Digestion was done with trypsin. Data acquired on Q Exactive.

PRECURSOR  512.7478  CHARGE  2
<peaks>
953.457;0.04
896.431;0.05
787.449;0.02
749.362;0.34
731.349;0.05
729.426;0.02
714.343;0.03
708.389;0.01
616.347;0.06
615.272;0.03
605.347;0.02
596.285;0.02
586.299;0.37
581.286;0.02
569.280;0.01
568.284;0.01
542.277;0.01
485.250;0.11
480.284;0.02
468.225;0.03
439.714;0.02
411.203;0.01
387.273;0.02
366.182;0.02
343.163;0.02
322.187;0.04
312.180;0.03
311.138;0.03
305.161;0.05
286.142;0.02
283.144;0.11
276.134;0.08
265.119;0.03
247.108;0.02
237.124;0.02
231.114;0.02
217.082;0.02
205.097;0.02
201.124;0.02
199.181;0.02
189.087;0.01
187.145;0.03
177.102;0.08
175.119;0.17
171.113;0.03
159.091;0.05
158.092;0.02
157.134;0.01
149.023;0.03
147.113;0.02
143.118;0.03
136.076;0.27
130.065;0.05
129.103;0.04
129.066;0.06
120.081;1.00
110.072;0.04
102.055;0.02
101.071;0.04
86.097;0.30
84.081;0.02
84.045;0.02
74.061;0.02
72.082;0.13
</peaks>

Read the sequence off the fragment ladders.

The uncharged mass of the precursor at m/z 512.7478 (2+) is 1023.481 Da.

y series, C-terminal residue first, counted from water plus a proton (19.018):
y1 175.119: +156.101 = R
y2 322.187: +147.068 = F
y3 485.250: +163.063 = Y
y4 586.299: +101.049 = T
y5 749.362: +163.063 = Y
y6 896.431: +147.069 = F
y7 953.457: +57.026 = G
Subtracting the last y ion from MH+: 71.03 = A

b-ion series, N-terminus onward, starting at 1.007 (a proton):
b ion 129.066: +128.059 = a gap that may be Q, or A + G (this step gives no order)
b ion 276.134: +147.068 = F

Peptide match AGFYTYFR; calc. mass 1023.481 Da.

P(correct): 99%
Peak labels: imm F at 120.081; y4 at 586.299; y5 at 749.362; imm Y at 136.076; y1 at 175.119; y3 at 485.250; int FY-CO at 283.144; int GF-CO at 177.102; b3 at 276.134; b2 at 129.066; y2-NH3 at 305.161; y5-H2O at 731.349; y6 at 896.431; a2 at 101.071; y2 at 322.187; y7 at 953.457; int FY at 311.138; int YT at 265.119; y3-NH3 at 468.225; y1-NH3 at 158.092; imm T at 74.061; int YT-CO at 237.124; int YT-H2O at 247.108; y5-H2O^2 at 366.182; y6-H2O^2 at 439.714; int GF at 205.097; y4-H2O at 568.284